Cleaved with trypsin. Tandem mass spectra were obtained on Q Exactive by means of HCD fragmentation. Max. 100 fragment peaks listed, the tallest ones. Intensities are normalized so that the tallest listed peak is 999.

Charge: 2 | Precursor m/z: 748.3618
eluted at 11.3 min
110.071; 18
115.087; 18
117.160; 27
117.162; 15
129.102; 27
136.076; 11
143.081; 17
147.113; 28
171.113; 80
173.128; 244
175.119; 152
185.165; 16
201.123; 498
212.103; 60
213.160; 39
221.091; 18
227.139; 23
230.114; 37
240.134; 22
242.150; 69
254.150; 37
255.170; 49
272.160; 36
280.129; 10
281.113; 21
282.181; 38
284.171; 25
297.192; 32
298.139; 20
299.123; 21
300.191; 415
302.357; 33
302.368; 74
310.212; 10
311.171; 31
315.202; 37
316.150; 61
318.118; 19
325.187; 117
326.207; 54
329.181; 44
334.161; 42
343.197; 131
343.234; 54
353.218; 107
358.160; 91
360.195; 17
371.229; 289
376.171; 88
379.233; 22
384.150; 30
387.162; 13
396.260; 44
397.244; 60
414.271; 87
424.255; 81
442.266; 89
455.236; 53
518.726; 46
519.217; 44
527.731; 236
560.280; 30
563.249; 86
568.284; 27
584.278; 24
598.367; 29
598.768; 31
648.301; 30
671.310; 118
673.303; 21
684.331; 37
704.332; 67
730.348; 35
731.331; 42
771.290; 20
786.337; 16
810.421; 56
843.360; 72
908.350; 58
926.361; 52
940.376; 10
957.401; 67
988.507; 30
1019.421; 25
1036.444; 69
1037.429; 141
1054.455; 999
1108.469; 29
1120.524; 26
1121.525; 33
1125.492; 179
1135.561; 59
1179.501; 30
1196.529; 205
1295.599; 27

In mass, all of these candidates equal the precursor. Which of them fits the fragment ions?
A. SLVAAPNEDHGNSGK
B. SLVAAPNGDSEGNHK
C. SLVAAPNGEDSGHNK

The answer is SLVAAPNGDSEGNHK, option B.

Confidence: confident, 99%
Peak annotations:
1054.455  y10
201.123  b2
300.191  b3
371.229  b4
173.128  a2
527.731  y10++
1196.529  y12
1125.492  y11
1037.429  y10-NH3
671.310  y6
353.218  b4-H2O
442.266  b5
414.271  a5
563.249  y11++
424.255  b5-H2O
171.113  internal VA
843.360  y8
1036.444  y10-H2O
242.150  internal VAA
957.401  y9
212.103  internal PN
343.234  a4
455.236  y4
518.726  y10-H2O++
519.217  y10-NH3++
213.160  internal LV
282.181  b3-H2O
598.768  y12++
648.301  y13++
1179.501  y12-NH3
384.150  internal PNGD
1108.469  y11-NH3
147.113  y1
1295.599  y13
129.102  y1-H2O
284.171  y2
584.278  y5
240.134  internal AAP
110.071  imm. H
115.087  internal AA-CO
143.081  internal AA
786.337  y7
185.165  internal LV-CO
940.376  y9-NH3